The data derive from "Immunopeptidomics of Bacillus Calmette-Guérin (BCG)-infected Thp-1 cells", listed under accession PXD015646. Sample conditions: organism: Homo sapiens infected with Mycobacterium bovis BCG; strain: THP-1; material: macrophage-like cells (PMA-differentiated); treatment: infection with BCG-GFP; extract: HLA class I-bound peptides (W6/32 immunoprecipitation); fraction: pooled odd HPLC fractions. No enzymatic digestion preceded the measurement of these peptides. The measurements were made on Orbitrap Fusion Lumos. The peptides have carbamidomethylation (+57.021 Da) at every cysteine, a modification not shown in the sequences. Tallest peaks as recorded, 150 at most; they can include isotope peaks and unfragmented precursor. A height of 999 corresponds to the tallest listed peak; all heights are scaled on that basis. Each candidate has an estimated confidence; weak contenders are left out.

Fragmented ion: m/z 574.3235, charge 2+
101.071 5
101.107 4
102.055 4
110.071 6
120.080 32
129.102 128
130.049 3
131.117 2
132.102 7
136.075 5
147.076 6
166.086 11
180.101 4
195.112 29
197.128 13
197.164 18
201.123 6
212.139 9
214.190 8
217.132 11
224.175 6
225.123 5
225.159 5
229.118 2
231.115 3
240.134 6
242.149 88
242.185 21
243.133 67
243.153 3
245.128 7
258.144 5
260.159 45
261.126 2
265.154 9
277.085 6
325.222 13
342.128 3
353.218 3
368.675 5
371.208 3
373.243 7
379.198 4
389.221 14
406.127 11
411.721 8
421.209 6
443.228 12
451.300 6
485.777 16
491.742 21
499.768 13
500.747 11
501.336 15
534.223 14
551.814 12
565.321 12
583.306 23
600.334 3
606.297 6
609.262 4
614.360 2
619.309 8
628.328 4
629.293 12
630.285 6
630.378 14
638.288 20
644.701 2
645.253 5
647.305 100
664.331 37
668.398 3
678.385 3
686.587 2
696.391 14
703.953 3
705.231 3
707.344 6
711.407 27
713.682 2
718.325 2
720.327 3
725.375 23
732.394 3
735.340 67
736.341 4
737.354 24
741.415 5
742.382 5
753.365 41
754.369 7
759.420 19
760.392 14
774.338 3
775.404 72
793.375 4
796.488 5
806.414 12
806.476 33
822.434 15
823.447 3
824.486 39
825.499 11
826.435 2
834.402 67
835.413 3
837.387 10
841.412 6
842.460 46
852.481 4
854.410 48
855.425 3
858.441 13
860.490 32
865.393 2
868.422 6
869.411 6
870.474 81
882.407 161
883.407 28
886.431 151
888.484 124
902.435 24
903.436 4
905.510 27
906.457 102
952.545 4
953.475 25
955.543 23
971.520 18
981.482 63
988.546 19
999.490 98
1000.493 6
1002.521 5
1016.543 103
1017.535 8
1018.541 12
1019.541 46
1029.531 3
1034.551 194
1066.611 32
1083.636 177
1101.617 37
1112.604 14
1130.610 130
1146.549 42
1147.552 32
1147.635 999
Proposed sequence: KIM[Oxidation]EEKIQI (confidence 0.99)
Chemical formula: C50H90N12O16S; Mass error: +0.5 ppm; Protein: E3 ubiquitin-protein ligase XIAP (XIAP, P98170)
Assigned peaks:
* 132.102 = y1
* 260.159 = y2
* 373.243 = y3
* 501.336 = y4
* 630.378 = y5
* 759.420 = y6
* 906.457 = y7
* 1019.541 = y8
* 242.185 = b2
* 389.221 = b3
* 647.305 = b5
* 775.404 = b6
* 888.484 = b7
* 1016.543 = b8
* 242.149 = y2-18
* 243.133 = y2-17
* 741.415 = y6-18
* 842.460 = y7-64
* 955.543 = y8-64
* 1002.521 = y8-17
* 224.175 = b2-18
* 225.159 = b2-17
* 325.222 = b3-64
* 371.208 = b3-18
* 583.306 = b5-64
* 629.293 = b5-18
* 630.285 = b5-17
* 379.198 = b6-18^2+
* 824.486 = b7-64
* 870.474 = b7-18
* 952.545 = b8-64
* 499.768 = b8-18^2+
* 101.107 = a1
* 214.190 = a2
* 619.309 = a5
* 860.490 = a7
* 988.546 = a8
* 565.321 = parent-18^2+
* 1147.635 = parent
* 406.127 = internal M[Oxidation]EE
* 534.223 = internal M[Oxidation]EEK
* 101.071 = imm Q
* 102.055 = imm E
* 243.153 = y2-18 iso1